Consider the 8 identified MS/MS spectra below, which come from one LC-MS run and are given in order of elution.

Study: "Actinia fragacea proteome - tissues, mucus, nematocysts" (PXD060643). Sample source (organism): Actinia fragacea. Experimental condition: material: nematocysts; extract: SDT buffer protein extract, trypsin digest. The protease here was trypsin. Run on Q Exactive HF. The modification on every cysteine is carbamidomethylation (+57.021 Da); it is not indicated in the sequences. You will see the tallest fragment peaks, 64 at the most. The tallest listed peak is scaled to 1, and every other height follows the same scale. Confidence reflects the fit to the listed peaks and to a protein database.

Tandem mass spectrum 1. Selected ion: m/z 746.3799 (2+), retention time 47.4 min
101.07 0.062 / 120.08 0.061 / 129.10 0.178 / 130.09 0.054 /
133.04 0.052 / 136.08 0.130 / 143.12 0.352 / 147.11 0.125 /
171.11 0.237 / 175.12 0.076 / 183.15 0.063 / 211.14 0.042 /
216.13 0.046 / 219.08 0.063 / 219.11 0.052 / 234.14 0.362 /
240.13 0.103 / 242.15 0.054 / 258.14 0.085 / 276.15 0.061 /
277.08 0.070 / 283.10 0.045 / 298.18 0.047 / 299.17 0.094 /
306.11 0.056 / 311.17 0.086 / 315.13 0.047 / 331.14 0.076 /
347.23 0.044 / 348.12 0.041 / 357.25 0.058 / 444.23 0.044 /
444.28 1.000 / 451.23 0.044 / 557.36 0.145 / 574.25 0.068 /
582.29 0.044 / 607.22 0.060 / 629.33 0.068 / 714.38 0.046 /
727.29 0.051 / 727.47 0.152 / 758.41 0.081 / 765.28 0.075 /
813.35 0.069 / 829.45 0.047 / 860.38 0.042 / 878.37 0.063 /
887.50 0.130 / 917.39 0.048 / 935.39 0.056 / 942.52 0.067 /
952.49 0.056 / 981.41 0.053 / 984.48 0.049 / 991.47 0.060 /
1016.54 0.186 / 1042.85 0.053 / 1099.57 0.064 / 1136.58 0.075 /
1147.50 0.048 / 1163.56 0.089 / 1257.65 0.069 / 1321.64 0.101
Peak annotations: 129.10 y1-H2O+, 130.09 y1-NH3+, 133.04 immonium C(cam), 143.12 a2+, 147.11 y1+, 171.11 b2+, 183.15 internal-LP-CO, 211.14 internal-LP, 216.13 y2-H2O+, 219.08 internal-AM(+15.99), 234.14 y2+, 240.13 b3-H2O+, 258.14 b3+, 277.08 internal-M(+15.99)E, 298.18 internal-PIS, 306.11 internal-SAM(+15.99), 311.17 b4-H2O+, 331.14 internal-CGL, 347.23 y3+, 348.12 internal-AM(+15.99)E, 444.23 internal-CGLL, 444.28 y4+, 557.36 y5+, 582.29 y10++, 714.38 precursor-CH4SO++, 727.47 y7+, 765.28 b7+, 887.50 y8+, 917.39 b9-H2O+, 935.39 b9+, 984.48 b10-CH4SO+, 1016.54 y9+, 1099.57 y10-CH4SO+, 1163.56 y10+, 1257.65 y12-CH4SO+, 1321.64 y12+
Peptide matches:
- AVSAM(+15.99)ECGLLPISK (firm)
Modified residues: oxidation on M5; Error: -1.4 ppm; Backbone bonds with an ion: 11 of 13; Protein match: Alpha-adducin-like (LOC116291292, A0A6P8HNR1); Location: 232-245; Order taken from the database: A1-V2, G8-L9

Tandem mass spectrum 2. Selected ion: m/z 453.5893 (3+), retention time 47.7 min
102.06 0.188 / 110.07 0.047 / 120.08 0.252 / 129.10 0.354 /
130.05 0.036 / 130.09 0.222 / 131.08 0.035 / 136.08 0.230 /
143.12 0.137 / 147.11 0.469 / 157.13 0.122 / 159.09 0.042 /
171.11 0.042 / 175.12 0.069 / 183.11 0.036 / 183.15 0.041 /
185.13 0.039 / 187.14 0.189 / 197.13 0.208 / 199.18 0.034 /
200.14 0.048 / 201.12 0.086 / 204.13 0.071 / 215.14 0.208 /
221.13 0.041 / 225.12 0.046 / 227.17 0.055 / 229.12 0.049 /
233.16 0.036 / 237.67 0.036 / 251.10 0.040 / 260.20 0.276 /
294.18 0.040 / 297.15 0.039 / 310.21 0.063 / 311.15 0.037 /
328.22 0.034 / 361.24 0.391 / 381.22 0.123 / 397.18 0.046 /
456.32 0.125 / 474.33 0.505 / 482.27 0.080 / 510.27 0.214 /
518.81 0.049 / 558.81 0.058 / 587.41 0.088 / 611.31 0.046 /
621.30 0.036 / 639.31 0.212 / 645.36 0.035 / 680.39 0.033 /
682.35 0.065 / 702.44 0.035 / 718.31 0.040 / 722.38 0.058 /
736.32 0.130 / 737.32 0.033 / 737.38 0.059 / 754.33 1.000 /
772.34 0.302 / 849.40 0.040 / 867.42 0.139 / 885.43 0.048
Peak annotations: 102.06 a1+, 129.10 y1-H2O+, 130.09 y1-NH3+, 147.11 y1+, 199.18 internal-IL-CO, 201.12 internal-DI-CO, 215.14 a2+, 225.12 b2-H2O+, 227.17 internal-IL, 229.12 internal-DI, 237.67 y4++, 260.20 y2+, 310.21 internal-ILT-H2O, 328.22 internal-ILT, 361.24 y3+, 381.22 b3-H2O+, 456.32 y4-H2O+, 474.33 y4+, 510.27 b4-H2O+, 558.81 y9++, 587.41 y5+, 639.31 b5-H2O+, 702.44 y6+, 754.33 b6-H2O+, 772.34 b6+, 867.42 b7-H2O+, 885.43 b7+
Peptide matches:
- ELREEDILTLK (firm)
Modified residues: none; Error: +0.6 ppm; Backbone bonds with an ion: 7 of 10; Protein match: Uncharacterized protein LOC116304714 (LOC116304714, A0A6P8ITV1); Location: 408-418; Order taken from the database: E1-L2, R3-E5

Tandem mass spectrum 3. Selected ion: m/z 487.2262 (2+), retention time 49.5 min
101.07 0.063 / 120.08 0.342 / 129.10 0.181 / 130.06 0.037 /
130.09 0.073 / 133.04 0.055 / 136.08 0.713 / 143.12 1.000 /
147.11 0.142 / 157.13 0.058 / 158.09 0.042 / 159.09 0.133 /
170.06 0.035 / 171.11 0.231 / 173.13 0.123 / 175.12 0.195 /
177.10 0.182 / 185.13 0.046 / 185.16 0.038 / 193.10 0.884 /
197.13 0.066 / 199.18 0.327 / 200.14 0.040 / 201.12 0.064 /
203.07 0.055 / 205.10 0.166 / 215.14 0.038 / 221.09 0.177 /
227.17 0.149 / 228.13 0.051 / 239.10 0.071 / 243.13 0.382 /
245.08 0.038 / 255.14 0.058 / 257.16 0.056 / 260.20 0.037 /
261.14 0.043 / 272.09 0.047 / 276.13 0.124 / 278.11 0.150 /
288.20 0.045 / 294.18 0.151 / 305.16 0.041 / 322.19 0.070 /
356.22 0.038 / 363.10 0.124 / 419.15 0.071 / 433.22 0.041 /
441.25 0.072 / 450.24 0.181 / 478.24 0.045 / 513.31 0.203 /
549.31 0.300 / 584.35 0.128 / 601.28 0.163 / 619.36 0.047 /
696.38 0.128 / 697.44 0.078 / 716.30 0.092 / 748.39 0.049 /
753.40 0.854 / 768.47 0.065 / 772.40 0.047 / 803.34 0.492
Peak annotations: 120.08 immonium F, 129.10 y1-H2O+, 130.09 y1-NH3+, 133.04 immonium C(cam), 143.12 a2+, 147.11 y1+, 171.11 b2+, 294.18 y2+, 363.10 internal-SDC, 441.25 y3+, 601.28 y4+, 716.30 y5+, 803.34 y6+
Peptide matches:
- GLSDCFFK (firm)
Modified residues: only the fixed ones; Error: +0.4 ppm; Backbone bonds with an ion: 6 of 7; Protein match: Mitochondrial substrate carrier family protein G-like (LOC116294398, A0A6P8HZ26); Location: 67-74; Order taken from the database: G1-L2

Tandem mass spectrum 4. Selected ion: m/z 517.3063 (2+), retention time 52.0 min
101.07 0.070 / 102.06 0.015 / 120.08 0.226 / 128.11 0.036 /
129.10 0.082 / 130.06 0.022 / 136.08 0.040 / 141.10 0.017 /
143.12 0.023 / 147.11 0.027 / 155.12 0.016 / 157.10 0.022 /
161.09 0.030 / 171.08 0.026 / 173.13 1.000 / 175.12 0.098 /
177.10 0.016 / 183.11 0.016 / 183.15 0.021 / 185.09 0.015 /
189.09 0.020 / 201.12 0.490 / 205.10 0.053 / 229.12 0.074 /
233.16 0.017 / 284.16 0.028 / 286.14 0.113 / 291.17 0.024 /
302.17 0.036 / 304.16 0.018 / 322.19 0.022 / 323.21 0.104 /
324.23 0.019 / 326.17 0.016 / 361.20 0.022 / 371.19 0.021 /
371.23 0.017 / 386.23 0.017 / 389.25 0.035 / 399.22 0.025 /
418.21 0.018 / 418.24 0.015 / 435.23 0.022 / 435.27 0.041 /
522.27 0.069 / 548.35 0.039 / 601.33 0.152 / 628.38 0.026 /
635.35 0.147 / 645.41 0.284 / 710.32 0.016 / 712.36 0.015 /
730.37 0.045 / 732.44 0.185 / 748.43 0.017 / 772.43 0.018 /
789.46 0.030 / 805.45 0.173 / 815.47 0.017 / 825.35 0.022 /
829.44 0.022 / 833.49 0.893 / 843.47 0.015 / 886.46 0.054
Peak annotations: 120.08 immonium F, 157.10 internal-SP-CO, 161.09 internal-TS-CO, 171.08 internal-TS-H2O, 173.13 a2+, 175.12 y1+, 183.11 b2-H2O+, 185.09 internal-SP, 189.09 internal-TS, 201.12 b2+, 284.16 b3-H2O+, 286.14 internal-TSP, 302.17 b3+, 322.19 y2+, 323.21 y5++, 324.23 internal-PLL, 371.19 b4-H2O+, 399.22 internal-TSPL, 418.24 y3-NH3+, 435.27 y3+, 548.35 y4+, 628.38 y5-NH3+, 645.41 y5+, 732.44 y6+, 815.47 y7-H2O+, 833.49 y7+
Peptide matches:
- TVTSPLLFR (firm)
Modified residues: none; Error: +1.2 ppm; Backbone bonds with an ion: 7 of 8; Protein match: Dolichyl-diphosphooligosaccharide--protein glycosyltransferase 48 kDa subunit (LOC116293889, A0A6P8HLG9); Location: 173-181; Order taken from the database: T1-V2

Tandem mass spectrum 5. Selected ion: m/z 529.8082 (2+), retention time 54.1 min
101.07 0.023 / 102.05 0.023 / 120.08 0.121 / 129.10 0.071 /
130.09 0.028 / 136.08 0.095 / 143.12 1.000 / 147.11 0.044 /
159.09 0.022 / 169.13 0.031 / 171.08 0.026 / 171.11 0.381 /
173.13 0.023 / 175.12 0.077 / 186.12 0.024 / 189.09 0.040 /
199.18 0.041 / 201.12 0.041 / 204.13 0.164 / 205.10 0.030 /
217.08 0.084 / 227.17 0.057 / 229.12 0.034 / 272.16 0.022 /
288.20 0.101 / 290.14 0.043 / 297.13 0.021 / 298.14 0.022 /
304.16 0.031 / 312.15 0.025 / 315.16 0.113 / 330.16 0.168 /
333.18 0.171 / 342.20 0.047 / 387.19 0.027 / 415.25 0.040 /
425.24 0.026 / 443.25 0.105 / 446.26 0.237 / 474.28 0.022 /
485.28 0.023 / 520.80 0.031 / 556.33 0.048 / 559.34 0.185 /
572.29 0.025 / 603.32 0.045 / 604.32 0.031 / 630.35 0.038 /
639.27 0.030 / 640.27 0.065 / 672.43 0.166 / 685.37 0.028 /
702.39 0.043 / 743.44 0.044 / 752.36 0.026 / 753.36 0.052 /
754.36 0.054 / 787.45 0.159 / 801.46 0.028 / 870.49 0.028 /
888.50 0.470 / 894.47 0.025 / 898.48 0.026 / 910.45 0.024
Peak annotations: 102.05 immonium E, 129.10 y1-H2O+, 130.09 y1-NH3+, 143.12 a2+, 147.11 y1+, 171.11 b2+, 173.13 internal-VT-CO, 186.12 y2-H2O+, 189.09 internal-TD-CO, 199.18 internal-LL-CO, 201.12 internal-VT, 204.13 y2+, 217.08 internal-TD, 227.17 internal-LL, 229.12 internal-DL, 272.16 b3+, 312.15 internal-TDL-H2O, 315.16 y3-H2O+, 330.16 internal-TDL, 333.18 y3+, 342.20 internal-DLL, 387.19 b4+, 443.25 internal-TDLL, 446.26 y4+, 485.28 y9-H2O++, 520.80 precursor-H2O++, 559.34 y5+, 672.43 y6+, 787.45 y7+, 870.49 y8-H2O+, 888.50 y8+
Peptide matches:
- AVTDLLLEGK (firm)
Modified residues: none; Error: -0.1 ppm; Backbone bonds with an ion: 8 of 9; Protein match: Histidine ammonia-lyase (LOC116301405, A0A6P8IIF0); Location: 607-616; Order taken from the database: A1-V2

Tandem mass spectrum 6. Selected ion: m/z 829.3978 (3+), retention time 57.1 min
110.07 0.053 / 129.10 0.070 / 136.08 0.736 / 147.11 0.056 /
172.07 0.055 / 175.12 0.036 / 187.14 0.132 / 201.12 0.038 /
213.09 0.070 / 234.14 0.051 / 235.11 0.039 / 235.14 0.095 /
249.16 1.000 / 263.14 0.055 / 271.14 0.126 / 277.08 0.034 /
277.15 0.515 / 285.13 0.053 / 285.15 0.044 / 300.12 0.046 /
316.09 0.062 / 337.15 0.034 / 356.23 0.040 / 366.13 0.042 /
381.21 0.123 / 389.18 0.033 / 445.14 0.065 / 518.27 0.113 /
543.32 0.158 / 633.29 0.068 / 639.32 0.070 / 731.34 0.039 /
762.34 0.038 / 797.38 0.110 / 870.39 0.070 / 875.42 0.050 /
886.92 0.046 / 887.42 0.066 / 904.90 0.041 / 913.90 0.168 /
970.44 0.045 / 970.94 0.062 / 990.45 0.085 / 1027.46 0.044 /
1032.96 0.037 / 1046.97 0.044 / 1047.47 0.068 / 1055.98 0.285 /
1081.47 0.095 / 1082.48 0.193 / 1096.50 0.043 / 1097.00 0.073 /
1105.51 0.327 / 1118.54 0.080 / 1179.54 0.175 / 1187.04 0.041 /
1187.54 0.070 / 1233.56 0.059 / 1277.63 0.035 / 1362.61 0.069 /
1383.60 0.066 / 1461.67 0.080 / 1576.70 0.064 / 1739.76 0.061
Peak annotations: 110.07 immonium H, 129.10 y1-H2O+, 136.08 immonium Y, 147.11 y1+, 172.07 internal-GN, 201.12 internal-LS, 234.14 y2+, 235.11 internal-FS, 235.14 internal-YV-CO, 249.16 a2+, 263.14 internal-YV, 271.14 internal-VGN, 277.15 b2+, 285.13 internal-HF, 285.15 internal-GNL, 366.13 internal-SYD, 381.21 y3+, 518.27 y4+, 633.29 y5+, 731.34 y12++, 762.34 y6+, 870.39 y14++, 875.42 y7+, 904.90 y15-H2O++, 913.90 y15++, 970.44 y16++, 970.94 y16++ M+1, 990.45 y8+, 1027.46 y17++, 1046.97 y18-H2O++, 1047.47 y18-NH3++, 1055.98 y18++, 1096.50 y19-H2O++, 1097.00 y19-NH3++, 1105.51 y19++, 1118.54 y9+, 1187.04 y20++, 1187.54 y20++ M+1, 1233.56 y10+, 1362.61 y11+, 1461.67 y12+, 1576.70 y13+, 1739.76 y14+
Peptide matches:
- IYVGNLSYDVEDKDLEDHFSK (firm)
Modified residues: none; Error: +2.7 ppm; Backbone bonds with an ion: 20 of 20; Order taken from the database: none

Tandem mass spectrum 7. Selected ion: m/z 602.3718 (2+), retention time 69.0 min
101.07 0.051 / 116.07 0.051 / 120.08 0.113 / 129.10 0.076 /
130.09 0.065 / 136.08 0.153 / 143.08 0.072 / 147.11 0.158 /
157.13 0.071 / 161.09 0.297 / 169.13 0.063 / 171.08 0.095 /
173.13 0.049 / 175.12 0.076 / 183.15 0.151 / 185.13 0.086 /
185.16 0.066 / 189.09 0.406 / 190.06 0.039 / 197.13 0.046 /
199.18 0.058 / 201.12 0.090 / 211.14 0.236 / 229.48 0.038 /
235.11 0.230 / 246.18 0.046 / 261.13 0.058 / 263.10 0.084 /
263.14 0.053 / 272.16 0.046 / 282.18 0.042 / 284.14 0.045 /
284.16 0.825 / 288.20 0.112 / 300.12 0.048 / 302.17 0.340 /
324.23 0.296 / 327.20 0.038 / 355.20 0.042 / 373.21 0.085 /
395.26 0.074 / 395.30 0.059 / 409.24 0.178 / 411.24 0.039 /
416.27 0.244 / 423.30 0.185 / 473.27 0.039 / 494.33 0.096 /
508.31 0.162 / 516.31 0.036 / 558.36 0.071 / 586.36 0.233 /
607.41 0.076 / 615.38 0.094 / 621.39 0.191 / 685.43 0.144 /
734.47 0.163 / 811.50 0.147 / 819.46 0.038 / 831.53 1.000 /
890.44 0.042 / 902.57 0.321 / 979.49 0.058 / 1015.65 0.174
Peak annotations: 129.10 y1-H2O+, 130.09 y1-NH3+, 136.08 immonium Y, 147.11 y1+, 157.13 internal-LA-CO, 161.09 a2+, 171.08 b2-H2O+, 173.13 internal-SL-CO, 183.15 internal-PL-CO, 185.13 internal-LA, 189.09 b2+, 201.12 internal-SL, 211.14 internal-PL, 246.18 y2+, 263.14 internal-VY, 272.16 internal-SLA, 282.18 internal-LAP, 284.16 b3-H2O+, 302.17 b3+, 324.23 internal-PLL, 355.20 b4-H2O+, 373.21 b4+, 395.26 internal-LAPL, 409.24 y3+, 416.27 y7++, 423.30 internal-PLLV, 508.31 y4+, 586.36 internal-PLLVY, 621.39 y5+, 685.43 internal-PLLVYV, 734.47 y6+, 831.53 y7+, 902.57 y8+, 1015.65 y9+
Peptide matches:
- TSLAPLLVYVK (firm)
Modified residues: none; Error: +1.3 ppm; Backbone bonds with an ion: 9 of 10; Protein match: Voltage-dependent L-type calcium channel subunit beta-1-like isoform X1 (LOC116298972, A0A6P8I842); Location: 379-389; Order taken from the database: T1-S2

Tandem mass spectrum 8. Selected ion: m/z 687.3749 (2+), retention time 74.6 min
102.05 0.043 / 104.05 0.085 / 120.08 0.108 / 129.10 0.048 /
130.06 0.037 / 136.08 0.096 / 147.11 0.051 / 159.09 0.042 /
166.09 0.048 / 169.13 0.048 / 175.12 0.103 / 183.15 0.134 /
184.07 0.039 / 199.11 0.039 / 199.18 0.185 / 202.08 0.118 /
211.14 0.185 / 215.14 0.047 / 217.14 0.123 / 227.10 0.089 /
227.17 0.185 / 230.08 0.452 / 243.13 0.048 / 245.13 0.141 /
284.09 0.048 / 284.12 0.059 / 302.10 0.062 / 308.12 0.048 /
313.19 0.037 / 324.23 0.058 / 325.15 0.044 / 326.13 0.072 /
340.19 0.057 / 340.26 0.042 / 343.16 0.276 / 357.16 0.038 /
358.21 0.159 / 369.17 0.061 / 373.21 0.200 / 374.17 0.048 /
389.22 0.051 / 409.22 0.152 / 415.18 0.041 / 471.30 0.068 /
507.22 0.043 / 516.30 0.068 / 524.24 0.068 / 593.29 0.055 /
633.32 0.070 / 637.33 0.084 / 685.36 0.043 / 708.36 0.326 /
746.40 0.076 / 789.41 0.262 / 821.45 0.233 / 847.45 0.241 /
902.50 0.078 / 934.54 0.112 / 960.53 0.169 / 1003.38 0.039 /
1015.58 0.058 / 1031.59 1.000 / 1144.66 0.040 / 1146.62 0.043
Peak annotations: 120.08 immonium F, 175.12 y1+, 183.15 internal-LP-CO, 202.08 a2+, 211.14 internal-LP, 230.08 b2+, 324.23 internal-LPL, 325.15 b3-H2O+, 326.13 b3-NH3+, 343.16 b3+, 409.22 y3+, 507.22 y4-NH3+, 516.30 y9++, 524.24 y4+, 637.33 y5+, 708.36 y6+, 821.45 y7+, 934.54 y8+, 1031.59 y9+, 1144.66 y10+
Peptide matches:
- NDLPLIAIDSFR (firm)
Modified residues: none; Error: +0.1 ppm; Backbone bonds with an ion: 9 of 11; Protein match: Endoplasmic reticulum resident protein 44-like (LOC116306711, A0A6P8IZQ9); Location: 310-321; Order taken from the database: N1-D2, S10-F11
Likely interfering peptide: LLMLLPVGYPEK [z=2] - 147.11 y1+, 227.17 b2+, 358.21 b3+, 373.21 y3+, 471.30 b4+, 593.29 y5+, 789.41 y7+, 902.50 y8+, 1015.58 y9+, 1146.62 y10+